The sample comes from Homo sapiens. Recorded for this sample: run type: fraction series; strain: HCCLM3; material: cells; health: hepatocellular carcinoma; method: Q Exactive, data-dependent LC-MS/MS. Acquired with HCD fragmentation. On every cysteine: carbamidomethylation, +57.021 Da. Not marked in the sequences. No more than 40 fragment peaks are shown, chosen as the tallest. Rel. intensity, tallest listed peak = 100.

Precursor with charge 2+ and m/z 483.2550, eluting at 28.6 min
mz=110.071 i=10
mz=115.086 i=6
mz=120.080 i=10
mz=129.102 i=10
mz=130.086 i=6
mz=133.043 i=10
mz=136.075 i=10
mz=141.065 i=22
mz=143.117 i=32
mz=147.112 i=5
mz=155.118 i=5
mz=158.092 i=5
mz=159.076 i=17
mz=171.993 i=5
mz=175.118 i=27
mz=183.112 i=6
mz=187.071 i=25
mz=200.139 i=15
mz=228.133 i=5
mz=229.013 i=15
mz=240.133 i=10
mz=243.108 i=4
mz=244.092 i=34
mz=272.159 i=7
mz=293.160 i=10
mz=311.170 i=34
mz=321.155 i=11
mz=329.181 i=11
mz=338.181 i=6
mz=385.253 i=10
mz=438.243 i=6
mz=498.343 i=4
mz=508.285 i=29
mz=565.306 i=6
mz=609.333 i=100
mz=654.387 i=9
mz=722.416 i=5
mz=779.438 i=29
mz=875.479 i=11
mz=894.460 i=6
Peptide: ADGITGLYR 99%
Modified residues: none; Monoisotopic mass: 964.4978 Da; Intensity explained: 55%; Measured neutral mass: 964.495 Da
Assigned peaks: 609.33: y5, 244.09: b3, 508.29: y4, 779.44: y7, 175.12: y1, 187.07: b2, 159.08: a2, 329.18: int GITG, 321.16: y2-NH3, 136.08: immonium Y, 272.16: int GIT, 894.46: y8, 338.18: y2, 722.42: y6, 158.09: y1-NH3